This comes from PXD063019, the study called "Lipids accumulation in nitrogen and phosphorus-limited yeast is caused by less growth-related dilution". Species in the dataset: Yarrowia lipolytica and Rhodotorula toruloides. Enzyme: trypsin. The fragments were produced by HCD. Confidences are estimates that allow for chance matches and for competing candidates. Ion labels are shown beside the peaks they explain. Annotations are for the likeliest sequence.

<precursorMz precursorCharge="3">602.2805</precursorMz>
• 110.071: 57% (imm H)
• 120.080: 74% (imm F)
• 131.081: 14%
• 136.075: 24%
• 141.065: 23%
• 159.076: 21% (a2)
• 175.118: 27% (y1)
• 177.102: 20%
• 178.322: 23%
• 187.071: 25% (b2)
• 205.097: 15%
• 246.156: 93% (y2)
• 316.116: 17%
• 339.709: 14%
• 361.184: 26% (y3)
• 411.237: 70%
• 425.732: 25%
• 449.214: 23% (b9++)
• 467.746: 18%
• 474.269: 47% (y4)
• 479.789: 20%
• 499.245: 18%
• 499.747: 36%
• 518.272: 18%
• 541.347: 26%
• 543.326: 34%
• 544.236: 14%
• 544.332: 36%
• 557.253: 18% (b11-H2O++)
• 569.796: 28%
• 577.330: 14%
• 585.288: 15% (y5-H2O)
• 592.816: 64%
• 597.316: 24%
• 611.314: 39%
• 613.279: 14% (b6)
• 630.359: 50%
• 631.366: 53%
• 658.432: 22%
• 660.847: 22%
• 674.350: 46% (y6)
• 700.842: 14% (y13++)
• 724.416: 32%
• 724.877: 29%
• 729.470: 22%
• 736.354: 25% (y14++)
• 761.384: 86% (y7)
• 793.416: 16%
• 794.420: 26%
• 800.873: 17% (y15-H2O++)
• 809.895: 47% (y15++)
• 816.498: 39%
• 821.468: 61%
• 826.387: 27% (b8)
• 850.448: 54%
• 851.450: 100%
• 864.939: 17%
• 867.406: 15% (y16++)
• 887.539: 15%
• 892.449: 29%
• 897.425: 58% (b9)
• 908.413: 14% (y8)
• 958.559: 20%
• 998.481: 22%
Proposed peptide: ADFAAHVNAM[+15.9949]SAEIDAR
Chance of being right: 99%
Calculated monoisotopic mass: 1803.8210 Da
Intensity explained: 38%
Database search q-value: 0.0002
Neutral mass: 1803.820 Da